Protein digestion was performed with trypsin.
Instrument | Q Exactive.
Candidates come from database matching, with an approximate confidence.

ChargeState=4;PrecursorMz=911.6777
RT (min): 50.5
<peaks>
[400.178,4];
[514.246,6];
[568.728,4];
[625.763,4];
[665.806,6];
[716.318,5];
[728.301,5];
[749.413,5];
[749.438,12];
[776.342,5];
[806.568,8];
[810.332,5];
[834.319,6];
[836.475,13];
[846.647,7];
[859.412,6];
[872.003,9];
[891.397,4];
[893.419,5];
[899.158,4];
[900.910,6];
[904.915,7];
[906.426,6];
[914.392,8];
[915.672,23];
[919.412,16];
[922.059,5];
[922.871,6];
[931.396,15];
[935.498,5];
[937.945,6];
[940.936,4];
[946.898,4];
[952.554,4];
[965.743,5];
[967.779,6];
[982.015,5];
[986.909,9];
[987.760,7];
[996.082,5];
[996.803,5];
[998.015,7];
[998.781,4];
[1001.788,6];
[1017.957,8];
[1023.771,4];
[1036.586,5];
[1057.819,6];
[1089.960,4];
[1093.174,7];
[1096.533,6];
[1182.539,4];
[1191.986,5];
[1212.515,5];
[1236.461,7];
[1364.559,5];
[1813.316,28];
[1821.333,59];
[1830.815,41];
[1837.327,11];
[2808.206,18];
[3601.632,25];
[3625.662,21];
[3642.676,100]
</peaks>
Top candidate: VDNALQSGNSQESVTEQDSKDSTYSLSSTLTLSK + an aluminium ion in place of three protons (+23.958 Da) (site open)
Confidence: 40%
Measured neutral mass: 3642.682 Da
Fragment annotation:
400.18 → b4
749.44 → y7
836.48 → y8
1001.79 → y28(3+)
1036.59 → y10
2808.21 → b26